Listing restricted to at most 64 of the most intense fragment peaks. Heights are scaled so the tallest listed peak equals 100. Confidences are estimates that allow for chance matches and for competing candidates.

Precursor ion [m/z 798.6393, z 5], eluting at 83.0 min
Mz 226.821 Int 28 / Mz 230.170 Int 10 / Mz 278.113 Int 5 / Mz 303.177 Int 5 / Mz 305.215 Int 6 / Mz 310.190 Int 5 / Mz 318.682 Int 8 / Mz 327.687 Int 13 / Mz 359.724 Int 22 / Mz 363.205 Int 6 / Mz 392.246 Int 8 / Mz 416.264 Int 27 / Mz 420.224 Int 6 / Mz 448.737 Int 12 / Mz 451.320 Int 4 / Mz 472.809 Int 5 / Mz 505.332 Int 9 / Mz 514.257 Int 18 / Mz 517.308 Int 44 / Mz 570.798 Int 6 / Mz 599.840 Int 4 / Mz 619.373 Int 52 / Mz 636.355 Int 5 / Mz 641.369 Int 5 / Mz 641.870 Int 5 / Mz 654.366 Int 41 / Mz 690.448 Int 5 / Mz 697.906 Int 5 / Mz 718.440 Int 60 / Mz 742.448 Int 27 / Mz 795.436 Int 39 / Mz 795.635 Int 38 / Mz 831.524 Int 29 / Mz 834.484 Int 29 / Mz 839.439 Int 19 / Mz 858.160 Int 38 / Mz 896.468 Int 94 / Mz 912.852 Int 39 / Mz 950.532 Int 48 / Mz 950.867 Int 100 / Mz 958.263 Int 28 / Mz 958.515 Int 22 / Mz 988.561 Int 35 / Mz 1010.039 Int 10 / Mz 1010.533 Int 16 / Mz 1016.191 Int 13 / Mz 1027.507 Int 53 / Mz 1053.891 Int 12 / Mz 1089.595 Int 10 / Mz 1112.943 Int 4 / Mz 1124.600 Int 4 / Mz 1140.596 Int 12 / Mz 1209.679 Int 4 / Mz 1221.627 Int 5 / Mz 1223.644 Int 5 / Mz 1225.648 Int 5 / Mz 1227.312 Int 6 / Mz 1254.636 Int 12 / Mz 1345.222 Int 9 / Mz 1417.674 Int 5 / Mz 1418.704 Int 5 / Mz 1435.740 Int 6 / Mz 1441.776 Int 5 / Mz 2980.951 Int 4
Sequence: [+304.2071]-SLNVLLGK[+304.2071]DEK[+304.2071]DFEAYNLMGNAHTLQR
ID confidence: very high
PTMs: a TMTpro tag on the N-terminus, a TMTpro tag on K8 and a TMTpro tag on K11; Molecular formula: C158[13C]21H289N41[15N]6O52S; Intensity explained: 65%; Cleavages seen: 18 of 26; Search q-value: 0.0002; Source protein: Probable O-linked GlcNAc transferase (Bd3840, Q6MGT2); Observed mass: 3988.160 Da
Fragment annotation:
Mz 226.821 Int 28 ? / Mz 230.170 Int 10 ? / Mz 278.113 Int 5 internal YN / Mz 303.177 Int 5 y_2 / Mz 305.215 Int 6 cleaved tag / Mz 310.190 Int 5 ? / Mz 318.682 Int 8 y_5-H2O^2+ / Mz 327.687 Int 13 y_5^2+ / Mz 359.724 Int 22 ? / Mz 363.205 Int 6 y_6^2+ / Mz 392.246 Int 8 b_1 / Mz 416.264 Int 27 y_3 / Mz 420.224 Int 6 y_7^2+ / Mz 448.737 Int 12 y_8^2+ / Mz 451.320 Int 4 ? / Mz 472.809 Int 5 ? / Mz 505.332 Int 9 b_2 / Mz 514.257 Int 18 y_9^2+ / Mz 517.308 Int 44 y_4 / Mz 570.798 Int 6 y_10^2+ / Mz 599.840 Int 4 ? / Mz 619.373 Int 52 b_3 / Mz 636.355 Int 5 y_5-H2O / Mz 641.369 Int 5 ? / Mz 641.870 Int 5 ? / Mz 654.366 Int 41 y_5 / Mz 690.448 Int 5 a_4 / Mz 697.906 Int 5 ? / Mz 718.440 Int 60 b_4 / Mz 742.448 Int 27 b_12^3+ / Mz 795.436 Int 39 ? / Mz 795.635 Int 38 ? / Mz 831.524 Int 29 b_5 / Mz 834.484 Int 29 b_14^3+ / Mz 839.439 Int 19 y_7 / Mz 858.160 Int 38 b_15^3+ / Mz 896.468 Int 94 y_8 / Mz 912.852 Int 39 ? / Mz 950.532 Int 48 b_17^3+ / Mz 950.867 Int 100 b_17^3+ 13C / Mz 958.263 Int 28 ? / Mz 958.515 Int 22 ? / Mz 988.561 Int 35 ? / Mz 1010.039 Int 10 ? / Mz 1010.533 Int 16 ? / Mz 1016.191 Int 13 ? / Mz 1027.507 Int 53 y_9 / Mz 1053.891 Int 12 ? / Mz 1089.595 Int 10 ? / Mz 1112.943 Int 4 ? / Mz 1124.600 Int 4 ? / Mz 1140.596 Int 12 y_10 / Mz 1209.679 Int 4 ? / Mz 1221.627 Int 5 ? / Mz 1223.644 Int 5 ? / Mz 1225.648 Int 5 ? / Mz 1227.312 Int 6 ? / Mz 1254.636 Int 12 y_11 / Mz 1345.222 Int 9 ? / Mz 1417.674 Int 5 ? / Mz 1418.704 Int 5 ? / Mz 1435.740 Int 6 ? / Mz 1441.776 Int 5 ? / Mz 2980.951 Int 4 ?

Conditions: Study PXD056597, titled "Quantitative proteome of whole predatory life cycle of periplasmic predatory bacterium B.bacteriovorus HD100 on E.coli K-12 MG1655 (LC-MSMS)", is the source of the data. Sample origin: Bdellovibrio bacteriovorus HD100. Sample details: strain: HD100 and K-12 MG1655; material: cell pellet; genotype: wild type; medium: Ca/HEPES buffer. Proteolysis: trypsin. What were the spectra measured on? Orbitrap Fusion Lumos.